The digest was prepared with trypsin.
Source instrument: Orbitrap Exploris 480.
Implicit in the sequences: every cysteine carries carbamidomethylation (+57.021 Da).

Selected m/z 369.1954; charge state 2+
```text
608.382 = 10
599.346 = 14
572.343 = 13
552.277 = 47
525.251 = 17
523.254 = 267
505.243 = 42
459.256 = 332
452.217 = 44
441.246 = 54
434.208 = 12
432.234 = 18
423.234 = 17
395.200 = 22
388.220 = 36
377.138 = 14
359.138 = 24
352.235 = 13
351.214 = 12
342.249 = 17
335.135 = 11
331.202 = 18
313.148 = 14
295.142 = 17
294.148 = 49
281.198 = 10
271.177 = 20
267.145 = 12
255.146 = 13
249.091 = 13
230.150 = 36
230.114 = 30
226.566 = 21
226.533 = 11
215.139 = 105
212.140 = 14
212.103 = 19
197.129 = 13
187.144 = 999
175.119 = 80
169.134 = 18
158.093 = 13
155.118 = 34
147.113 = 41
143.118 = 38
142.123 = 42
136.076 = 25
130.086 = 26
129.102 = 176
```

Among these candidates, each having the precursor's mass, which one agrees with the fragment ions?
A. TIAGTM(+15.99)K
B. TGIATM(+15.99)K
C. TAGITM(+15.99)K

A; TIAGTM(+15.99)K. A count of matched b and y ions gives 6 for A, 3 for B and 4 for C.

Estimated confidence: 99%
Marked peaks: y1+ at 147.113; y2+ at 294.148; y3+ at 395.200; y4+ at 452.217; y5+ at 523.254; b2+ at 215.139; y1-H2O+ at 129.102; y1-NH3+ at 130.086; y2-CH4SO+ at 230.150; y4-CH4SO+ at 388.220; y4-H2O+ at 434.208; y5-CH4SO+ at 459.256; y5-H2O+ at 505.243; y6-CH4SO+ at 572.343; b2-H2O+ at 197.129; a2+ at 187.144; internal AGT-H2O at 212.103; internal AGT at 230.114; internal TM(+15.99) at 249.091